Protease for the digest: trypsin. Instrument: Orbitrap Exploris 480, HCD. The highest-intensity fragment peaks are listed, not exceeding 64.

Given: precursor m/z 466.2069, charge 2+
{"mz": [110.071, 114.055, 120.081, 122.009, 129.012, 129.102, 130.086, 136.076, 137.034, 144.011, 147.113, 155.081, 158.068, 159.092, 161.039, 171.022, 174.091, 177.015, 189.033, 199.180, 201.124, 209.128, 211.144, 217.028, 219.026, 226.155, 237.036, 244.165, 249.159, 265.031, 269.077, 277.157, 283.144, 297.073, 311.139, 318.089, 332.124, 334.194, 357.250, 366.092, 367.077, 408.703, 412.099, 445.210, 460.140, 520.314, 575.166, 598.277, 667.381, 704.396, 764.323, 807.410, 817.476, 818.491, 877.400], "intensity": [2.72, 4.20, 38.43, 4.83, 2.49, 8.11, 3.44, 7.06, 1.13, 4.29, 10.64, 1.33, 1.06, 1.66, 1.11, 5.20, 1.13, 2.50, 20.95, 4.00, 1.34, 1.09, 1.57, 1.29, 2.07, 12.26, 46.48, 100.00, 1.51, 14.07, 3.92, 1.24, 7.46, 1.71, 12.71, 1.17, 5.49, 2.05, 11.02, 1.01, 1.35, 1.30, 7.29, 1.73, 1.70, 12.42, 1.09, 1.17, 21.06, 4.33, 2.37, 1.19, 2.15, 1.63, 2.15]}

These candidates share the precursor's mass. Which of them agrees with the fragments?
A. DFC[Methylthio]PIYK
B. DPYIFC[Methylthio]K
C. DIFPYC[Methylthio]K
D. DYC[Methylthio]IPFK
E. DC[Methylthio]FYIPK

E; DC[Methylthio]FYIPK. b and y ion matches: 3 for A, 1 for B, 1 for C, 1 for D and 9 for E.

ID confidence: high, 99%
Ion assignments:
120.08 → Imm-F
129.10 → y1-H2O+
130.09 → y1-NH3+
136.08 → Imm-Y
147.11 → y1+
211.14 → int(IP)
226.16 → y2-H2O+
237.04 → a2+
244.17 → y2+
265.03 → b2+
269.08 → int(C[Methylthio]F-CO)
283.14 → int(FY-CO)
297.07 → int(C[Methylthio]F)
311.14 → int(FY)
334.19 → y5++
357.25 → y3+
412.10 → b3+
460.14 → int(C[Methylthio]FY)
520.31 → y4+
575.17 → b4+
667.38 → y5+